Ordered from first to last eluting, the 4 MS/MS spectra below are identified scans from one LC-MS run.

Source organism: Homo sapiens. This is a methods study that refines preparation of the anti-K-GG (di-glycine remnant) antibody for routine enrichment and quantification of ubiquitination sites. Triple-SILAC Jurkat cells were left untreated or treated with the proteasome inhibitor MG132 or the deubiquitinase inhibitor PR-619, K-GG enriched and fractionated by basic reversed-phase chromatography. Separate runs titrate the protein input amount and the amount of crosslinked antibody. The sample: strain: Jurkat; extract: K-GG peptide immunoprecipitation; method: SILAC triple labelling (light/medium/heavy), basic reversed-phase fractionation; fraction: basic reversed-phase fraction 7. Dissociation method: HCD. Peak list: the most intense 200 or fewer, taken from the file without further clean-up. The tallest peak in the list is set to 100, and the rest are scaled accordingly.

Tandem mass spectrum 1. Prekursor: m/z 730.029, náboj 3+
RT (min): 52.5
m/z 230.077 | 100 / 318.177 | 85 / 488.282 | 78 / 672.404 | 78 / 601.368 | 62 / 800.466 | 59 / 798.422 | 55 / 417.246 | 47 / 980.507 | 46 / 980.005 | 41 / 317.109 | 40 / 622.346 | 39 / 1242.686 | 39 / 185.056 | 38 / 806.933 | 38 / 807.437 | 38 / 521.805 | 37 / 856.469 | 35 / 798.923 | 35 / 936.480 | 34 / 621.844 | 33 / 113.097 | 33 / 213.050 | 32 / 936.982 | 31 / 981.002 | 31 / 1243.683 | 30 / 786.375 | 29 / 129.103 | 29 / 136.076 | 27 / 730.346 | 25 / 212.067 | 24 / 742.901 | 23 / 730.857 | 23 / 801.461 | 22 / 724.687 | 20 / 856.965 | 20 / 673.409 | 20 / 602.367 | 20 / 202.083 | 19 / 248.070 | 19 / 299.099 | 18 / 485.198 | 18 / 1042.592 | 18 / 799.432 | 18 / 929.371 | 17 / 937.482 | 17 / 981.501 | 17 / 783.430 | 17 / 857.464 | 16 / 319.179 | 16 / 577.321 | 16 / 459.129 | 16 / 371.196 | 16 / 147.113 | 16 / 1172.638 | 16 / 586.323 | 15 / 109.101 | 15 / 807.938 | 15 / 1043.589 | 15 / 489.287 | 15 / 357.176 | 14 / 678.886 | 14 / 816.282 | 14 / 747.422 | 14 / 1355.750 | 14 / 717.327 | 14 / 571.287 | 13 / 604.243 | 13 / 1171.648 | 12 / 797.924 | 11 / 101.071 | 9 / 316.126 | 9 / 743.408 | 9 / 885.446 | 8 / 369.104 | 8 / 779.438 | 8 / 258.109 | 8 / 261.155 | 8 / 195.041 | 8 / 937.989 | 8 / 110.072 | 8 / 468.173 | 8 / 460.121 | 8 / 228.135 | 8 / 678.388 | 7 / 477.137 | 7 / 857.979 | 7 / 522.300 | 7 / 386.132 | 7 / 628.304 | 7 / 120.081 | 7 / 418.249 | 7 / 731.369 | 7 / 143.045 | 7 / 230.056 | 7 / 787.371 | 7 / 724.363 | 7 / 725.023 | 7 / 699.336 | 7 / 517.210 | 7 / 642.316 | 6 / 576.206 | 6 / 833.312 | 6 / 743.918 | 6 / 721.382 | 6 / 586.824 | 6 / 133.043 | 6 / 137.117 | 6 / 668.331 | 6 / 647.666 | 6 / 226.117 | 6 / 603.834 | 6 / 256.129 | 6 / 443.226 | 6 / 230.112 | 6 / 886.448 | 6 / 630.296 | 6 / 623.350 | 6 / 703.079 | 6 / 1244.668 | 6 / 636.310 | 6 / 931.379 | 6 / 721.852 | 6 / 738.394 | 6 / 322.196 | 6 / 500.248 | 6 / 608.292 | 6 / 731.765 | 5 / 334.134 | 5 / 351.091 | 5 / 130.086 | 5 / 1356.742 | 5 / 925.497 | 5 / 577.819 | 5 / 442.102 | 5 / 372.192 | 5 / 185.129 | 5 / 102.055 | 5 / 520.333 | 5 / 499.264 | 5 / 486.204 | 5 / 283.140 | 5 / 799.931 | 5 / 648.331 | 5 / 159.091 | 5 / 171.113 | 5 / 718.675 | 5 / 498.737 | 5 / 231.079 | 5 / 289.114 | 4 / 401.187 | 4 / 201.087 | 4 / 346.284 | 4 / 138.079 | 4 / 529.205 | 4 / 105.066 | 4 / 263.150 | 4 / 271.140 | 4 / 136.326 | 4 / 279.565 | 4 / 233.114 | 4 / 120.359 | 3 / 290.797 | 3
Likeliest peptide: DNSC[Carbamidomethyl]VQEIAEKQ[Deamidated]ALAVGNKI
Assignment confidence: 85%
Modified residues: carbamidomethylation on C4 and deamidation on Q12
Formula: C91H154N26O34S
Calculated mass: 2187.0841 Da
Peak identities:
  601.368 y6
  521.805 y10++
  1171.648 y11
  586.323 y11++
  1242.686 y12
  621.844 y12++
  1355.750 y13
  678.388 y13++
  742.901 y14++
  806.933 y15++
  856.469 y16++
  936.480 y17++
  980.005 y18++
  230.077 b2
  317.109 b3
  477.137 b4
  576.206 b5
  833.312 b7
  577.321 y11-H2O++
  797.924 y15-H2O++
  798.422 y15-NH3++
  212.067 b2-H2O
  213.050 b2-NH3
  299.099 b3-H2O
  459.129 b4-H2O
  460.121 b4-NH3
  816.282 b7-NH3
  929.371 b8-NH3
  202.083 a2
  289.114 a3
  724.363 parent-NH3+++
  133.043 immonium C(cam)
  231.079 b2 isotope
  577.819 y11-H2O++ isotope
  586.824 y11++ isotope
  602.367 y6 isotope
  622.346 y12++ isotope
  743.408 y14++ isotope
  798.923 y15-NH3++ isotope
  799.432 y15-NH3++ 2nd isotope
  799.931 y15-NH3++ 3rd isotope
  807.437 y15++ isotope
  807.938 y15++ 2nd isotope
  856.965 y16++ isotope
  857.464 y16++ 2nd isotope
  936.982 y17++ isotope
  937.482 y17++ 2nd isotope
  937.989 y17++ 3rd isotope
  980.507 y18++ isotope
  981.002 y18++ 2nd isotope
  981.501 y18++ 3rd isotope
  1243.683 y12 isotope
  1356.742 y13 isotope

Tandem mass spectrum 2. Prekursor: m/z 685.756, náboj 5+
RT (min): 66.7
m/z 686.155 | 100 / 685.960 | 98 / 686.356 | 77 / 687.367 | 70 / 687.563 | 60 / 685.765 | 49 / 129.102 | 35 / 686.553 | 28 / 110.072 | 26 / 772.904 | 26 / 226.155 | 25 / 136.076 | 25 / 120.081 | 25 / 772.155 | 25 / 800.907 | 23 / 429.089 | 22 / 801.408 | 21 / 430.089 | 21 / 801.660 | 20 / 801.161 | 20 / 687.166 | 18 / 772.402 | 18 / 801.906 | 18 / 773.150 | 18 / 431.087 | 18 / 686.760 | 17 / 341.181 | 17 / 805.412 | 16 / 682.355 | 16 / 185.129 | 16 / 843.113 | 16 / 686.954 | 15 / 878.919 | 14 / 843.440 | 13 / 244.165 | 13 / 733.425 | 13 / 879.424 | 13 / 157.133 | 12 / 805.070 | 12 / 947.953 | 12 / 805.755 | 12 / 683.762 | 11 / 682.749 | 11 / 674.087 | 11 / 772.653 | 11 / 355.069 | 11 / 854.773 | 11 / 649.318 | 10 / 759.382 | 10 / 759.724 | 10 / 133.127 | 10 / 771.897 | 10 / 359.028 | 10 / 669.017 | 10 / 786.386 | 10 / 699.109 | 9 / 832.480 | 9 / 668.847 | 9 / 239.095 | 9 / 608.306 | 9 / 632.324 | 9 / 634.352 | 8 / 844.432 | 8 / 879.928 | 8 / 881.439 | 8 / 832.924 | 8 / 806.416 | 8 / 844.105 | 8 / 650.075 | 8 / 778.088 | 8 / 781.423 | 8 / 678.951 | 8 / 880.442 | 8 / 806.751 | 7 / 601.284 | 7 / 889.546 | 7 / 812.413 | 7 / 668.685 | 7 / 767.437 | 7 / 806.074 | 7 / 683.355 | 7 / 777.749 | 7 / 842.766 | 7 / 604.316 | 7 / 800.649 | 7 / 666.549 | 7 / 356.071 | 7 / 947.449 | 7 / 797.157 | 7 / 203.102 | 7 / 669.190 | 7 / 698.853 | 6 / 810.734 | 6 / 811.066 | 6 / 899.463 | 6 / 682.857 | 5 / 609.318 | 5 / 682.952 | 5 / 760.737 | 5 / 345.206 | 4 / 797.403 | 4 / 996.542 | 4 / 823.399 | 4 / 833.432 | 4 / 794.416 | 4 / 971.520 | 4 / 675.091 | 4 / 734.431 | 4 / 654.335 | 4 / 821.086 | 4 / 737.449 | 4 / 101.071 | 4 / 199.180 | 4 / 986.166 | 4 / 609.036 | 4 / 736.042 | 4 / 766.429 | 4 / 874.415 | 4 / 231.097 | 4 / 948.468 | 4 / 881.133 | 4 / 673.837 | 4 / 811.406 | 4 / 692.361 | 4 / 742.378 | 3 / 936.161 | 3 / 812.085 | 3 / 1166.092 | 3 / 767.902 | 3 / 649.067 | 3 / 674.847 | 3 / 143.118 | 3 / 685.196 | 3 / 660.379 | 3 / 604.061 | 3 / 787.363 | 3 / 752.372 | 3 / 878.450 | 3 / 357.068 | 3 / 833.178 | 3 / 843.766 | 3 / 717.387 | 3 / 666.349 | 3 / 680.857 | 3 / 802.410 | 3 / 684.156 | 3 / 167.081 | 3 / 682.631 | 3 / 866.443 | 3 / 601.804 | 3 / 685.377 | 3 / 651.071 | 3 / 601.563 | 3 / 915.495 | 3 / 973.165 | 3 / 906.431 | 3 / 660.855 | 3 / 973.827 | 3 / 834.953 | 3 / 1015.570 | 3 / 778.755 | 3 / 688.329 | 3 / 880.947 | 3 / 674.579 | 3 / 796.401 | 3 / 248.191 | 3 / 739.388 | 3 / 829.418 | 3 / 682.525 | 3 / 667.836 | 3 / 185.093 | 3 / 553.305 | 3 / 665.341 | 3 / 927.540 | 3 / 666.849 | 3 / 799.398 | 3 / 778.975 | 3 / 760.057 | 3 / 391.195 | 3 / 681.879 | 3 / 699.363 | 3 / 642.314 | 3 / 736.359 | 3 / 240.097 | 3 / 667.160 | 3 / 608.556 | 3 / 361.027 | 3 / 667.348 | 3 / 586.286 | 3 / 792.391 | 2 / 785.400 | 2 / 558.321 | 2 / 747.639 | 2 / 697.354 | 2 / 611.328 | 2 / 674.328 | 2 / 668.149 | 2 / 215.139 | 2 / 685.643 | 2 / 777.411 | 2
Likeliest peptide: PKDPANYILHAVLVHSGDNHGGHYVVYLNPK
Assignment confidence: 90%
Modified residues: none
Formula: C157H234N44O43
Calculated mass: 3423.7476 Da
Peak identities:
  244.165 y2
  634.352 y5
  733.425 y6
  832.480 y7
  692.361 y12++
  878.919 y16++
  586.286 y16+++
  947.449 y17++
  759.382 y21+++
  805.070 y22+++
  842.766 y23+++
  226.155 b2
  341.181 b3
  786.386 b7
  899.463 b8
  766.429 b14++
  834.953 b15++
  810.734 b23+++
  129.102 y1-H2O
  881.439 b8-H2O
  682.355 parent-NH3^5
  391.195 internal NYI
  110.072 immonium H
  136.076 immonium Y
  734.431 y6 isotope
  811.066 b23+++ isotope
  811.406 b23+++ 2nd isotope
  879.424 y16++ isotope
  879.928 y16++ 2nd isotope
  947.953 y17++ isotope

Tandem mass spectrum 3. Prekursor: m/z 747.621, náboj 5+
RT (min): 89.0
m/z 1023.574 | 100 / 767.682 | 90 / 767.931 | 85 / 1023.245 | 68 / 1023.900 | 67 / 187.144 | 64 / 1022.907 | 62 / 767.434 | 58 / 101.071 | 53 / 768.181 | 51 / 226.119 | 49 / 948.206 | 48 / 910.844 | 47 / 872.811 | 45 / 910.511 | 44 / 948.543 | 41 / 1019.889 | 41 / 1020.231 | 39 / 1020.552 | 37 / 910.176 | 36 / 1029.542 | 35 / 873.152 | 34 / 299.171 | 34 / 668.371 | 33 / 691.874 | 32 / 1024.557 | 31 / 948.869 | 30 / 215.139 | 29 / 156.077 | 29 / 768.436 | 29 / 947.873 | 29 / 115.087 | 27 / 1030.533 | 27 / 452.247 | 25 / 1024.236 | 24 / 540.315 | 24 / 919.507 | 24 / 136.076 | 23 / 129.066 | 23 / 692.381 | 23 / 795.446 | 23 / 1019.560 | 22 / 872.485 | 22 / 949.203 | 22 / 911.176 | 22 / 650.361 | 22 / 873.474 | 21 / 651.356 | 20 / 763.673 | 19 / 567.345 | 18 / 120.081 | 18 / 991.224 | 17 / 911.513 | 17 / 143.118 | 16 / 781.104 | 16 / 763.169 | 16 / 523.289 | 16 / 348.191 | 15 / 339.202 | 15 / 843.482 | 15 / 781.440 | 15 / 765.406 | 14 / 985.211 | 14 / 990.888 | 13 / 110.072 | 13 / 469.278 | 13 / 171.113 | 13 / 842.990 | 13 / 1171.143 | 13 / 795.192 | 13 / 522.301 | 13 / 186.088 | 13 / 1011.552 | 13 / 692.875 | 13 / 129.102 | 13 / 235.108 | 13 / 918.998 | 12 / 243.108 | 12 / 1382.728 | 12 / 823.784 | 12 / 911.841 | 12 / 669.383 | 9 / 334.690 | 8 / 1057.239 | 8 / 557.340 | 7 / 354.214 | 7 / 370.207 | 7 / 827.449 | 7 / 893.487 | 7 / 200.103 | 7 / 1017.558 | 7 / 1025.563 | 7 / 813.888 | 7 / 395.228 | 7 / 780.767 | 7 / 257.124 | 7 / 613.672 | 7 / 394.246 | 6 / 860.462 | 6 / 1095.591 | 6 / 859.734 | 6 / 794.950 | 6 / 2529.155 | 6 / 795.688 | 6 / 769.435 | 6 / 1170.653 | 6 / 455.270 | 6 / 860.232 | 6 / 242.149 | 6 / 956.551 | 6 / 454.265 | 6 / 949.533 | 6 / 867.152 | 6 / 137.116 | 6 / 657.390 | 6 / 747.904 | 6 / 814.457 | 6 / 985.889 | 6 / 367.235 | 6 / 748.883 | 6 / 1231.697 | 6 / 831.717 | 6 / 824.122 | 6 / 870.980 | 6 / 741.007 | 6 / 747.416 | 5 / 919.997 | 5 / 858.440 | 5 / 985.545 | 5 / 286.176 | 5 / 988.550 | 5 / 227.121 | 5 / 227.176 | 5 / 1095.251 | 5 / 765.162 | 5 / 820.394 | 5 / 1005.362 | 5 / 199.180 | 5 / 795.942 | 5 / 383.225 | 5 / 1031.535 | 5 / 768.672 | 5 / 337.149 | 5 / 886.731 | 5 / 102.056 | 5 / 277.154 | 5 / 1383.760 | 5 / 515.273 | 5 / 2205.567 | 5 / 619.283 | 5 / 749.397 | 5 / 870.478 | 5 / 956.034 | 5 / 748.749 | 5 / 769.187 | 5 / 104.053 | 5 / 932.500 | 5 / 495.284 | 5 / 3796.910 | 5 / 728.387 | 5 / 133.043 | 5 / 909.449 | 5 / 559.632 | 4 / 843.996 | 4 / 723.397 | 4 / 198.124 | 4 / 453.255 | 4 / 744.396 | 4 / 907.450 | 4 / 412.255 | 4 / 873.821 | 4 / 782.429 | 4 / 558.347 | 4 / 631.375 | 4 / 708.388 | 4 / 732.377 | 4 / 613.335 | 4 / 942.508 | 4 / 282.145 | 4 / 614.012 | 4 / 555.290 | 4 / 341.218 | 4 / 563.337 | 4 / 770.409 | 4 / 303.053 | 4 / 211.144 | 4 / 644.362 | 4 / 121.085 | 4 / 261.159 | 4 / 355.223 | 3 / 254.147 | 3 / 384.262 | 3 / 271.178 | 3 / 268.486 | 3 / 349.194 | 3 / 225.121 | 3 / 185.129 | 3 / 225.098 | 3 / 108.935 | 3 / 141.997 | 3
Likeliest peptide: QGILGAQPQLIFQPHRIPPLFPQKPLSLFQTSH
Assignment confidence: 90%
Modified residues: none
Formula: C176H273N47O43
Calculated mass: 3733.0620 Da
Peak identities:
  156.077 y1
  243.108 y2
  619.283 y5
  732.377 y6
  932.500 y8
  1029.542 y9
  515.273 y9++
  1382.728 y12
  691.874 y12++
  765.406 y13++
  870.478 y15++
  918.998 y16++
  1170.653 y20++
  780.767 y20+++
  872.485 y22+++
  910.176 y23+++
  947.873 y24+++
  1022.907 y26+++
  186.088 b2
  299.171 b3
  412.255 b4
  469.278 b5
  540.315 b6
  668.371 b7
  893.487 b9
  225.098 y2-H2O
  282.145 b3-NH3
  394.246 b4-H2O
  395.228 b4-NH3
  452.247 b5-NH3
  522.301 b6-H2O
  523.289 b6-NH3
  650.361 b7-H2O
  651.356 b7-NH3
  988.550 b10-H2O
  101.071 a1
  271.178 a3
  384.262 a4
  242.149 internal LGA
  257.124 internal GAQ
  339.202 internal PQL
  341.218 internal GILG
  348.191 internal SLF
  354.214 internal PQK
  370.207 internal LGAQ
  110.072 immonium H
  120.081 immonium F
  121.085 immonium F isotope
  349.194 internal SLF isotope
  453.255 b5-NH3 isotope
  692.381 y12++ isotope
  781.104 y20+++ isotope
  781.440 y20+++ 2nd isotope
  870.980 y15++ isotope
  872.811 y22+++ isotope
  873.152 y22+++ 2nd isotope
  910.511 y23+++ isotope
  910.844 y23+++ 2nd isotope
  911.176 y23+++ 3rd isotope
  919.507 y16++ isotope
  948.206 y24+++ isotope
  948.543 y24+++ 2nd isotope
  948.869 y24+++ 3rd isotope
  1023.245 y26+++ isotope
  1023.574 y26+++ 2nd isotope
  1023.900 y26+++ 3rd isotope

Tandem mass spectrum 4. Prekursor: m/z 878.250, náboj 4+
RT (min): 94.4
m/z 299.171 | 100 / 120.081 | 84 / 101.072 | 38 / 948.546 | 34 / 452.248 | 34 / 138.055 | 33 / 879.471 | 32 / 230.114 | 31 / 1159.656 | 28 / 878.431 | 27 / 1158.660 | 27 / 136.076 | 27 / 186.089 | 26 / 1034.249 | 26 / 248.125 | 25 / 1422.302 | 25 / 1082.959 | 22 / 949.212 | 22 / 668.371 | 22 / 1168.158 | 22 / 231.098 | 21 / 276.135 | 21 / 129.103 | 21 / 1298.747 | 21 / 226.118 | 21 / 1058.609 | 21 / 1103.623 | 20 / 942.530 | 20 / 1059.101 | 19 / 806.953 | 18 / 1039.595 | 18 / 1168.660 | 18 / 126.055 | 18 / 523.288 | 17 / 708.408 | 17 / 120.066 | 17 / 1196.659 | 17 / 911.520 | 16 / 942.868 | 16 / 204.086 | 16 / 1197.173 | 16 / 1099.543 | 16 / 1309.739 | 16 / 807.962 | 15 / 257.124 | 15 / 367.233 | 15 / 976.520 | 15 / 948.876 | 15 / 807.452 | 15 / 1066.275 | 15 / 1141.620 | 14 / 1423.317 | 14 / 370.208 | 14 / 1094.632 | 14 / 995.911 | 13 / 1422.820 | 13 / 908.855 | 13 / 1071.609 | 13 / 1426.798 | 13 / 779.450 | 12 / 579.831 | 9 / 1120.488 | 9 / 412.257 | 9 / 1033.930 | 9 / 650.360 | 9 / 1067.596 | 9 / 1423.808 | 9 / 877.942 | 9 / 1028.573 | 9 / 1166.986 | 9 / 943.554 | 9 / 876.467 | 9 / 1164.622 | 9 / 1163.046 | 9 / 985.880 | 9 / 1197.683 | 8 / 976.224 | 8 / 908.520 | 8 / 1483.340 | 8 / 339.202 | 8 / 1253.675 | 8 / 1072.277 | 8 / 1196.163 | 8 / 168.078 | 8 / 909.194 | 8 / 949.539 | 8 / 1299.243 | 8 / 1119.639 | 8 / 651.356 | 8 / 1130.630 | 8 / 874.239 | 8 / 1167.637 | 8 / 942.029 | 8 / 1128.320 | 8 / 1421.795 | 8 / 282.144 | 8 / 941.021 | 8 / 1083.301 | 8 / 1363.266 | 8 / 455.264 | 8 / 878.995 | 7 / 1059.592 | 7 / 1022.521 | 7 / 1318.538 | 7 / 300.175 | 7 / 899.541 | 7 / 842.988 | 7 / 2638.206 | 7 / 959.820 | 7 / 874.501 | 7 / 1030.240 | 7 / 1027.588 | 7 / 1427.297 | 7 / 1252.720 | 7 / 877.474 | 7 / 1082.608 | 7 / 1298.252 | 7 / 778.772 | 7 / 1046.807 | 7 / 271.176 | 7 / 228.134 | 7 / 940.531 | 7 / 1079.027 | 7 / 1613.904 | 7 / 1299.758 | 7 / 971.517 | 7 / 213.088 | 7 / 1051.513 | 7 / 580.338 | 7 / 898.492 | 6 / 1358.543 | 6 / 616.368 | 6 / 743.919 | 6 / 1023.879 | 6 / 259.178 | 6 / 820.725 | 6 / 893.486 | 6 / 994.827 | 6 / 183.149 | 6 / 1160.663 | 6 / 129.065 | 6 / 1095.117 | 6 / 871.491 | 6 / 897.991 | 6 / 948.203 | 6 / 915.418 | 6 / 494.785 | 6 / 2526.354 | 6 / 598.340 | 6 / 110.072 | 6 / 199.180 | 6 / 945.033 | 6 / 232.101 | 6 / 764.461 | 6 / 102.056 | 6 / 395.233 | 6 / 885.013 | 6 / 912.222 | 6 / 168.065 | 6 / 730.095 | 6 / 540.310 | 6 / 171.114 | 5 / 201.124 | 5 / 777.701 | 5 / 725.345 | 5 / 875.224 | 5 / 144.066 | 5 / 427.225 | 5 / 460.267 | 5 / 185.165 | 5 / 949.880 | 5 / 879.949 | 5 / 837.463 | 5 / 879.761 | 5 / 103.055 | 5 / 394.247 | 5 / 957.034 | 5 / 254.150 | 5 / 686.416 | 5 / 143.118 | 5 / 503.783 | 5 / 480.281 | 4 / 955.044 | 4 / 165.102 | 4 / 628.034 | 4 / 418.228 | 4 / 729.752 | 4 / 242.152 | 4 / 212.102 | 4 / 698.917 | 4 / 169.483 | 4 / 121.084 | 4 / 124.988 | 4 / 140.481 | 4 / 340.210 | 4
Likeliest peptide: QGILGAQPQLIFQPHRIPPLFPQKPLSLFQT
Assignment confidence: 90%
Modified residues: none
Formula: C167H261N43O40
Calculated mass: 3508.9711 Da
Peak identities:
  120.066 y1
  248.125 y2
  708.408 y6
  1158.660 y10
  579.831 y10++
  806.953 y14++
  628.034 y16+++
  1058.609 y18++
  1196.163 y20++
  1252.720 y21++
  1421.795 y24++
  948.203 y24+++
  186.089 b2
  299.171 b3
  412.257 b4
  540.310 b6
  668.371 b7
  893.486 b9
  1119.639 b11
  102.056 y1-H2O
  230.114 y2-H2O
  231.098 y2-NH3
  1141.620 y10-NH3
  168.078 b2-H2O
  282.144 b3-NH3
  394.247 b4-H2O
  395.233 b4-NH3
  452.248 b5-NH3
  523.288 b6-NH3
  650.360 b7-H2O
  876.467 b9-NH3
  940.531 b17-H2O++
  1094.632 b20-NH3++
  1168.158 b21-NH3++
  101.072 a1
  271.176 a3
  129.065 internal GA
  143.118 internal GI-CO
  171.114 internal GI
  201.124 internal LS
  226.118 internal QP
  242.152 internal QL
  257.124 internal GAQ
  276.135 internal FQ
  339.202 internal PQL
  370.208 internal LGAQ
  455.264 internal PPLF
  110.072 immonium H
  120.081 immonium F
  121.084 immonium F isotope
  232.101 y2-NH3 isotope
  300.175 b3 isotope
  580.338 y10++ isotope
  807.452 y14++ isotope
  877.474 b9-NH3 isotope
  1159.656 y10 isotope
  1160.663 y10 2nd isotope
  1168.660 b21-NH3++ isotope
  1196.659 y20++ isotope
  1422.302 y24++ isotope